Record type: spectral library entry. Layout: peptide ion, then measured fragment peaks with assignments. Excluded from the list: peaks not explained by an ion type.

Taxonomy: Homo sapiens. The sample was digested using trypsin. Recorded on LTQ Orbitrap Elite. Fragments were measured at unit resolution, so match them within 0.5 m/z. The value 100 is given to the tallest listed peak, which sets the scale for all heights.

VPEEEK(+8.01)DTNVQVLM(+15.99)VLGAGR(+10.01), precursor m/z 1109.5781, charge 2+
370.2:35[y4] 582.4:36[y6] 729.4:35[y7] 818.1:36[y15^2] 835.5:34[b7]
842.7:62[y8] 941.8:33[y9] 1050.7:66[b9] 1060.1:56[y19^2] 1149.8:42[b10]
1168.9:45[y11] 1282.7:36[y12] 1376.8:51[b12] 1383.9:75[y13] 1385.0:41[y13+i]
1489.9:55[b13] 1498.9:100[y14] 1500.0:40[y14+i] 1635.1:33[y15] 1636.8:29[b14]
1849.0:29[b16] 1850.1:40[b16+i]
ID confidence: 0.99